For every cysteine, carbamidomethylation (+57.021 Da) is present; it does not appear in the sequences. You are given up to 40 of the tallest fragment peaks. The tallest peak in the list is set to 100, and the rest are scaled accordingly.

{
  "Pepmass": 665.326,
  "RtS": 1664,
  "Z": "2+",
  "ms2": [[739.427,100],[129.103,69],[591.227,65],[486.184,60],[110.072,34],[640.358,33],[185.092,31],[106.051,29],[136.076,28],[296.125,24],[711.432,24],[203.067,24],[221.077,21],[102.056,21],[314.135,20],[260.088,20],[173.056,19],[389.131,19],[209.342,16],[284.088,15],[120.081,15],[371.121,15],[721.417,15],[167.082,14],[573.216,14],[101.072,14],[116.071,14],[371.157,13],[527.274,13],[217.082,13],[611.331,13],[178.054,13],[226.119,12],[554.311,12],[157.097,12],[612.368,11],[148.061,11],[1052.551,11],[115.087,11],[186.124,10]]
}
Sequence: KGHGFIVPSEGDS, probability 0.99
PTMs: none
Molecular formula: C58H88N16O20
Calculated mass: 1328.6361 Da
Matched intensity: 73%
Bond coverage: 7 of 12
Precursor neutral mass: 1328.637 Da
Residues whose order the peaks leave open: K1-G2, H3-F5, P8-E10
Ions assigned: y1 (106.051), y2 (221.077), y6 (591.227), b2 (186.124), b5 (527.274), b6 (640.358), b7 (739.427), b10 (1052.551), y2-H2O (203.067), y3-H2O (260.088), y4-H2O (389.131), y6-H2O (573.216), b7-H2O (721.417), a7 (711.432), internal PS-CO (157.097), internal PS-H2O (167.082), internal GD (173.056), internal PS (185.092), internal SE (217.082), internal PSE-H2O (296.125), internal PSE (314.135), internal PSEG (371.157), internal PSEGD (486.184), immonium E (102.056), immonium H (110.072), immonium F (120.081)

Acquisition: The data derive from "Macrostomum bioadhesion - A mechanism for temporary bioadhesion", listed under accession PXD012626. Source species: Macrostomum lignano. Recorded for this sample: strain: DV1; material: tail tissue; extract: deglycosylated. Digestion: Lys-N. Instrument: Q Exactive, HCD.